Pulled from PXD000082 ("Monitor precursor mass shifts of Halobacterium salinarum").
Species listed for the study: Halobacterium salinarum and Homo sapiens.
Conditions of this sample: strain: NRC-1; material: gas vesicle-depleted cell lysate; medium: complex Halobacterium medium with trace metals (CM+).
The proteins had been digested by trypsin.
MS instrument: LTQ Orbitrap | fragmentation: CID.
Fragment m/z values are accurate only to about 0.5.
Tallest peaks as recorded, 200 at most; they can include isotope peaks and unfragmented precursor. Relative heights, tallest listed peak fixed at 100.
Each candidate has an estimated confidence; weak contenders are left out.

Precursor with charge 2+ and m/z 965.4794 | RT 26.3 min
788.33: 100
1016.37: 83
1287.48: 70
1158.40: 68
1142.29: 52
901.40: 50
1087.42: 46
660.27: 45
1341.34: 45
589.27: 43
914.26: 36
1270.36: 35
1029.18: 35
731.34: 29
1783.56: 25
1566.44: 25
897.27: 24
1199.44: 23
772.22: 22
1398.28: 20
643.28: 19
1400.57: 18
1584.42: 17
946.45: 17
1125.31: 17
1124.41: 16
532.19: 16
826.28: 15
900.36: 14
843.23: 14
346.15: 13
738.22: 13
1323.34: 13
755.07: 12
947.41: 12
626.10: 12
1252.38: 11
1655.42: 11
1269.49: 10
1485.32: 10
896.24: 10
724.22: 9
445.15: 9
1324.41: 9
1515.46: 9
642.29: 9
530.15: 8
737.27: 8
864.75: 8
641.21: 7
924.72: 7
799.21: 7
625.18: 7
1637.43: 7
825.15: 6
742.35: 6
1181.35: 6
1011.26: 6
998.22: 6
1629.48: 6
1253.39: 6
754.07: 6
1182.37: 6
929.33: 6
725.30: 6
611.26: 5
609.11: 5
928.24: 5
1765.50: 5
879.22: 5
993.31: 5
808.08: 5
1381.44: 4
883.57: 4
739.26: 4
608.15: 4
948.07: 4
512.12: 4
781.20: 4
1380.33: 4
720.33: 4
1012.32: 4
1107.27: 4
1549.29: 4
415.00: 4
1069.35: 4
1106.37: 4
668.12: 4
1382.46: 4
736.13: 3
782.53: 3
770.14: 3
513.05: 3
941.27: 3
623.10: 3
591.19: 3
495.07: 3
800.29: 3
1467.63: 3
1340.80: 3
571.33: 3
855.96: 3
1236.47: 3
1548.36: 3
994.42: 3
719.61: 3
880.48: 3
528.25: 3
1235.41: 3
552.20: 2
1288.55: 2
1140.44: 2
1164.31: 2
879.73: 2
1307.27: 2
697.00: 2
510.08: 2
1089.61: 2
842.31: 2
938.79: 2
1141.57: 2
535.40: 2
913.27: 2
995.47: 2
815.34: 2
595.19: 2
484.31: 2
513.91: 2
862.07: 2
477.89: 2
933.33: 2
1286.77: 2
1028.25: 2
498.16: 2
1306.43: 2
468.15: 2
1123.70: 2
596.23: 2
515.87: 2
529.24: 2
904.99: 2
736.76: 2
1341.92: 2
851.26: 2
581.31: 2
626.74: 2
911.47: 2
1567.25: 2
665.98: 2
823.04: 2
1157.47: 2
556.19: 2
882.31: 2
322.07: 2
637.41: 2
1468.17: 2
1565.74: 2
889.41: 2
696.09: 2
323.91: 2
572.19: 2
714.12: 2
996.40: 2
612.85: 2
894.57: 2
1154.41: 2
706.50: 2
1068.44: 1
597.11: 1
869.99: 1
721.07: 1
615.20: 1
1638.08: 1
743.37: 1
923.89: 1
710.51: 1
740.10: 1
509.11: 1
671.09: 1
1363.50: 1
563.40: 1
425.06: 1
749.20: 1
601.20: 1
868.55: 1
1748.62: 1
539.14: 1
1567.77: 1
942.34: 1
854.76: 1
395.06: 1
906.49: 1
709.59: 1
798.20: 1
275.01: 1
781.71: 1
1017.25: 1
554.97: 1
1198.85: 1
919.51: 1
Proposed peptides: {"SNVNDIEAADLGAAGSVAQK": "high"}
Chemical formula: C79H132N24O32
Precursor mass error: +0.2 ppm
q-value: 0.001
Protein: Thermosome subunit alpha (thsA, Q9HN70)
Position in protein: 331-350
Organism: Halobacterium salinarum
Measured neutral mass: 1928.944 Da
Specificity: one end was not made by the enzyme
Residues the ladder does not order: S1-N4
Annotated peaks: y(3) at 346.15, y(4) at 445.15, y(5) at 532.19, y(6) at 589.27, y(7) at 660.27, y(8) at 731.34, y(9) at 788.33, y(10) at 901.40, y(11) at 1016.37, y(12) at 1087.42, y(13) at 1158.40, y(14) at 1287.48, y(15) at 1400.57, y(16) at 1515.46, b(4) at 415.00, b(5) at 530.15, b(7) at 772.22, b(8) at 843.23, b(9) at 914.26, b(10) at 1029.18, b(11) at 1142.29, b(12) at 1199.44, b(13) at 1270.36, b(14) at 1341.34, b(15) at 1398.28, b(16) at 1485.32, b(17) at 1584.42, b(18) at 1655.42, b(19) at 1783.56, y(7)-H2O at 642.29, y(12)-H2O at 1069.35, y(13)-H2O at 1140.44, y(14)-H2O at 1269.49, b(5)-H2O at 512.12, b(6)-H2O at 625.18, b(6)-NH3 at 626.10, b(7)-H2O at 754.07, b(7)-NH3 at 755.07, b(8)-H2O at 825.15, b(8)-NH3 at 826.28, b(9)-H2O at 896.24, b(9)-NH3 at 897.27, b(10)-H2O at 1011.26, b(11)-H2O at 1124.41, b(11)-NH3 at 1125.31, b(12)-H2O at 1181.35, b(13)-H2O at 1252.38, b(14)-H2O at 1323.34, b(15)-NH3 at 1381.44, b(16)-H2O at 1467.63, b(17)-H2O at 1566.44, b(6) or y(7)-NH3 at 643.28, y(11) 13C at 1017.25, y(14) 13C at 1288.55, b(17)-H2O 13C at 1567.25